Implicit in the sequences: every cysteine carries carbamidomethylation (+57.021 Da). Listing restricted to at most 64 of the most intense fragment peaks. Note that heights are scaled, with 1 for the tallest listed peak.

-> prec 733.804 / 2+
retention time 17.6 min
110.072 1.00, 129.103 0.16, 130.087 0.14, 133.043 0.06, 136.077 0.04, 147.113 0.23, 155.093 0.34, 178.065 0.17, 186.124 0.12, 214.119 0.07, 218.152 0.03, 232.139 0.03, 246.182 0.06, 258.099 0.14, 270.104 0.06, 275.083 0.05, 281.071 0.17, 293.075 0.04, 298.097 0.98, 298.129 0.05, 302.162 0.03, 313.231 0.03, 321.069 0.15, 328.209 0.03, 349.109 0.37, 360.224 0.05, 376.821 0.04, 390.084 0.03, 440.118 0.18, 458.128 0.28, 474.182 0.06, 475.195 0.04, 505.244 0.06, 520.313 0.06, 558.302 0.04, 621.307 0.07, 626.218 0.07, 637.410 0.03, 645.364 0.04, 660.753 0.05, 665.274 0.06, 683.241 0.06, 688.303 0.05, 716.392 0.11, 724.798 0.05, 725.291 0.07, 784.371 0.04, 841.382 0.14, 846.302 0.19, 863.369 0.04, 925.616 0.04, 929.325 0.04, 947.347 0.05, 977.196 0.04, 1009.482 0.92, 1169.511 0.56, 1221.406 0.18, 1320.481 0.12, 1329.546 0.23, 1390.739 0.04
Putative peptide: HCCPAGYTCNVK (99%)
Mods: only the fixed ones
Calculated mass: 1465.5901 Da
Intensity explained: 75%
Protein: Progranulin (GRN, P28799)
Precursor neutral mass: 1465.593 Da
Stretches of unproven order: P4-A5
Explained peaks:
imm. H 110.072
b2+ 298.097
y9+ 1009.482
y10+ 1169.511
b3+ 458.128
y1+ 147.113
y11+ 1329.546
b7+ 846.302
b3-H2O+ 440.118
y1-H2O+ 129.103
int(CC) 321.069
y1-NH3+ 130.087
y7+ 841.382
b11+ 1320.481
int(NV-CO) 186.124
precursor-NH3++ 725.291
b5+ 626.218
y5+ 621.307
int(NV) 214.119
b8++ 474.182
b6+ 683.241
y11++ 665.274
y2+ 246.182
a2+ 270.104
imm. C(cam) 133.043
y9++ 505.244
int(CN) 275.083
precursor-H2O++ 724.798
b11++ 660.753
b8+ 947.347
y3+ 360.224
int(CC-CO) 293.075
imm. Y 136.077
y6+ 784.371
int(TCNV) 475.195

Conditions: The sample comes from Homo sapiens. Recorded for this sample: strain: HUVEC; material: endothelial cell lysate immunoprecipitate; treatment: VEGF; time: 60 min; method: nanoLC-MS/MS Q Exactive, label-free DDA. Fragmentation | HCD.